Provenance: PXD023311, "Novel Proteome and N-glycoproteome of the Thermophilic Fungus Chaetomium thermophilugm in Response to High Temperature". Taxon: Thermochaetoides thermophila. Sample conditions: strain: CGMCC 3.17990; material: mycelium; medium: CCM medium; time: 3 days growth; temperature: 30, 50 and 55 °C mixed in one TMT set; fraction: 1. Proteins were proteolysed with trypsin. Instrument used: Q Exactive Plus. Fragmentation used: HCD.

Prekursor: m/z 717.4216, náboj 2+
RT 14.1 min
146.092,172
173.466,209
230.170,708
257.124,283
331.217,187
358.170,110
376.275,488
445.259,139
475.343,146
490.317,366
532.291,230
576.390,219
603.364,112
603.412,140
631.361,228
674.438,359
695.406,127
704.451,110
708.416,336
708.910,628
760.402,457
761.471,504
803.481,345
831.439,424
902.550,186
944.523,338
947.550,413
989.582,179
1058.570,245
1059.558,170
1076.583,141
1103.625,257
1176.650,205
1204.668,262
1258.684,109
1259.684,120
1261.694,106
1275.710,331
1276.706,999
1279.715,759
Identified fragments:
| m/z | ion |
|---|---|
| 376.275 | y1 |
| 490.317 | y2 |
| 674.438 | y4 |
| 803.481 | y5 |
| 902.550 | y6 |
| 989.582 | y7 |
| 1103.625 | y8 |
| 331.217 | b1 |
| 445.259 | b2 |
| 532.291 | b3 |
| 631.361 | b4 |
| 760.402 | b5 |
| 831.439 | b6 |
| 944.523 | b7 |
| 1058.570 | b8 |
| 603.364 | a4 |
| 708.416 | p-H2O++ |
| 708.910 | p-NH3++ |
| 230.170 | cleaved tag |
Proposed sequence: [TMT6plex]-TNSVEAINK[TMT6plex] 99%
PTMs: a TMT 6/10/11-plex tag on the N-terminus and a TMT 6/10/11-plex tag on K9
Molecular formula: C56[13C]8H110N14[15N]2O20
Calculated mass: 1432.8291 Da
Share of listed intensity explained: 52%
Species: Chaetomium thermophilum
Measured neutral mass: 1432.829 Da
Residues the ladder does not order: none